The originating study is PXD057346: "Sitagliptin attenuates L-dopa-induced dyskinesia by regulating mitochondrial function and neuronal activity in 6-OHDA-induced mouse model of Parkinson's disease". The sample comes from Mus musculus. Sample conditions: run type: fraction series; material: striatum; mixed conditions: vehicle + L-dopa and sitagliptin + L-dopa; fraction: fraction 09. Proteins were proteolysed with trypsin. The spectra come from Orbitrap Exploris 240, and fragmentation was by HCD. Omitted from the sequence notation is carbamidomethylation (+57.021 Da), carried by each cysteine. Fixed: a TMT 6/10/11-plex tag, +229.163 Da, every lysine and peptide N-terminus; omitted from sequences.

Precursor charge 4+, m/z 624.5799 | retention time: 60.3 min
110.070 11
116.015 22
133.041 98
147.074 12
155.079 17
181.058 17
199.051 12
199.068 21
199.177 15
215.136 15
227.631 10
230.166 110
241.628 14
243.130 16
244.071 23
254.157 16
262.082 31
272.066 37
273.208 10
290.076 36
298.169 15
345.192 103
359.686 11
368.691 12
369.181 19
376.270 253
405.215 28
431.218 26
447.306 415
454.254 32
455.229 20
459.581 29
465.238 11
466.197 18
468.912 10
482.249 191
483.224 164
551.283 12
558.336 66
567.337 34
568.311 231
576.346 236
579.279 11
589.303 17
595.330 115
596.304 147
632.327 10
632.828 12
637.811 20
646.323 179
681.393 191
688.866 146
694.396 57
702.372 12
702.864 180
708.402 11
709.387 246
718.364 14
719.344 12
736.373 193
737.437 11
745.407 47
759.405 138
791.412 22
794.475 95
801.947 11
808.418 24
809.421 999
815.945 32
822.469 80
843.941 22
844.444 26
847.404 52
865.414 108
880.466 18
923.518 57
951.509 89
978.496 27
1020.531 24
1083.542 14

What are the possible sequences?
DHIVDPRDNILIECEAK 99%

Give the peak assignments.
y1 (376.270), y2 (447.306), y3 (576.346), y4 (736.373), y4++ (368.691), y5 (865.414), y6 (978.496), y12++ (843.941), b1 (345.192), b2 (482.249), b2++ (241.628), b3 (595.330), b3++ (298.169), b4 (694.396), b5 (809.421), b5++ (405.215), b8++ (589.303), b9++ (646.323), b9+++ (431.218), b10++ (702.864), b10+++ (468.912), b11++ (759.405), b12++ (815.945), b13++ (880.466), y3-H2O (558.336), y4-H2O (718.364), y4-NH3 (719.344), y4-H2O++ (359.686), y5-H2O (847.404), b5-H2O (791.412), b9-NH3++ (637.811), a2 (454.254), a3 (567.337), int IE-CO (215.136), int IE (243.130), int PR (254.157), int EC-CO (262.082), int EC-H2O (272.066), int EC (290.076), int DPR (369.181), int HIVD (465.238), int PRDN (483.224), int PRDNI (596.304), int PRDNIL (709.387), imm. H (110.070), imm. C(cam) (133.041), cleaved tag (230.166), y12++ M+1 (844.444)

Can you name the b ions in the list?
b1, b2, b3, b4, b5, b8, b9, b10, b11, b12 and b13.

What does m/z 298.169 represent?
Identity of m/z 298.169: b3++ - the first 3 residues (DHI), charge 2+.